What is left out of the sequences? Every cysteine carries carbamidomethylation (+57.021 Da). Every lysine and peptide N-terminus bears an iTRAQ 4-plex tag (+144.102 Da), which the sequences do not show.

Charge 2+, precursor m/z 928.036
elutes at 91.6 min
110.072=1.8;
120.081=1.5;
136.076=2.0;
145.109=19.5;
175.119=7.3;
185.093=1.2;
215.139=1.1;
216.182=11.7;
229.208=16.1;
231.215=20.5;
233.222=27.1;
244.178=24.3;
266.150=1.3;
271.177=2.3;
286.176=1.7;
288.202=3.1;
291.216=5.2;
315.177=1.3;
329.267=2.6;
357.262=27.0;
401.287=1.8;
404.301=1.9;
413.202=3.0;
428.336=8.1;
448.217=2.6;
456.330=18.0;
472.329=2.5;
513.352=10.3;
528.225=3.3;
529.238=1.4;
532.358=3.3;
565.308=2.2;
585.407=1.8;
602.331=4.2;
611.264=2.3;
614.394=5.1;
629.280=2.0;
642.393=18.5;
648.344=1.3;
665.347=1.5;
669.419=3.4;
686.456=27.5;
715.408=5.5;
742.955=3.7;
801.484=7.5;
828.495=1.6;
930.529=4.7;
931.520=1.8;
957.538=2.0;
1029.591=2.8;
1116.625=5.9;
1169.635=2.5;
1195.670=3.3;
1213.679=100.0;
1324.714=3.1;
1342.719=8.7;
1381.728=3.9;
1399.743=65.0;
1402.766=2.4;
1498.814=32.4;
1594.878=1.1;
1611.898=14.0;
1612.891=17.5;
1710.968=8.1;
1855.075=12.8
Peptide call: VLVGEPSVEDTIAILR, probability 99%
Mods: only the fixed ones | Formula: C80[13C]3H143N20[15N]O26 | Monoisotopic mass: 1854.0584 Da | Share of listed intensity explained: 78% | Cleavages seen: 15 of 15 | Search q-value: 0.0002 | Residues the ladder does not order: none
Assigned peaks: 145.109: intact tag | 175.119: y1 | 185.093: int(PS) | 215.139: int(TI) | 216.182: a1 | 244.178: b1 | 271.177: y2-17 | 286.176: int(TIA) | 288.202: y2 | 329.267: a2 | 357.262: b2 | 401.287: y3 | 413.202: int(EPSV) | 428.336: a3 | 456.330: b3 | 472.329: y4 | 513.352: b4 | 585.407: y5 | 629.280: int(PSVEDT) | 642.393: b5 | 686.456: y6 | 801.484: y7 | 930.529: y8 | 1029.591: y9 | 1116.625: y10 | 1195.670: y11-18 | 1213.679: y11 | 1324.714: y12-18 | 1342.719: y12 | 1381.728: y13-18 | 1399.743: y13 | 1498.814: y14 | 1594.878: y15-17 | 1611.898: y15 | 1612.891: y15 isotope | 1855.075: p

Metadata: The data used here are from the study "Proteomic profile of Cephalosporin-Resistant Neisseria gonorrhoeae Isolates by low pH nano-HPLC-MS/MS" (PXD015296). The sample originates from Neisseria gonorrhoeae. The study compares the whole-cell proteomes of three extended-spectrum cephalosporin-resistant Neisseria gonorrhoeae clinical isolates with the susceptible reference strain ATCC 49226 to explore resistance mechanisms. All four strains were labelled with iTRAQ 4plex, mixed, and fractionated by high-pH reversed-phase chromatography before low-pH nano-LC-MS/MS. Sample conditions: material: cells; medium: GC agar; time: 20 h growth; extract: whole-cell lysate, tryptic peptides; itraq channels: reference strain ATCC 49226 (114) and three cephalosporin-resistant clinical isolates (115, 116, 117). Digestion of the proteins employed trypsin. The instrument used was Q Exactive.